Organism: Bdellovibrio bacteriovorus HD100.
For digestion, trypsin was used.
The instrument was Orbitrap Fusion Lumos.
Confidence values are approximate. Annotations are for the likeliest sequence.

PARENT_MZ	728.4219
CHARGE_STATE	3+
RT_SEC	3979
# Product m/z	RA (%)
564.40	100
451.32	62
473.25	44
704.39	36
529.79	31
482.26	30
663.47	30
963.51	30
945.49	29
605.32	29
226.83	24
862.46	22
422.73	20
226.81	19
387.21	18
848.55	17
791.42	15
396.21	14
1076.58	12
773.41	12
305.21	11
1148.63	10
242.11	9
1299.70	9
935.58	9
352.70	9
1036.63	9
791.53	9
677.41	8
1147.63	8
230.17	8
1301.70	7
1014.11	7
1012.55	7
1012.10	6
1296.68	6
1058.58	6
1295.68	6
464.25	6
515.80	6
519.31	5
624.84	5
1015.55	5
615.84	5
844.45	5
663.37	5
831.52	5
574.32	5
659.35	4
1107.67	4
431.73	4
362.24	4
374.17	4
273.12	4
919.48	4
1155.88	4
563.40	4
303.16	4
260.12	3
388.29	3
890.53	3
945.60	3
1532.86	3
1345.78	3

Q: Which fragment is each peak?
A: 451.32 = y1+ +K[+304.2071] | 564.40 = y2+ +L | 663.47 = y3+ +V | 791.53 = y4+ +Q | 848.55 = y5+ +G | 935.58 = y6+ +S | 1036.63 = y7+ +T | 1107.67 = y8+ +A | 362.24 = b1+ +[+304.2071]-G | 605.32 = b3+ +QD | 704.39 = b4+ +V | 791.42 = b5+ +S | 862.46 = b6+ +A | 963.51 = b7+ +T | 1076.58 = b8+ +L | 1147.63 = b9+ +A | 831.52 = y5-NH3+ | 773.41 = b5-H2O+ | 844.45 = b6-H2O+ | 945.49 = b7-H2O+ | 1058.58 = b8-H2O+ | 242.11 = internal SAT-H2O | 260.12 = internal SAT | 273.12 = internal SGQ | 374.17 = internal TSGQ | 305.21 = whole tag | 1148.63 = b9+ isotope

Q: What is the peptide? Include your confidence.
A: [+304.2071]-GQDVSATLATSGQVLK[+304.2071] - 99%

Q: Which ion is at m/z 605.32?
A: m/z 605.32 is due to b3+, that is, the first 3 residues (GQD), charge 1+.

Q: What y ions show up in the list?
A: y1, y2, y3, y4, y5, y6, y7 and y8.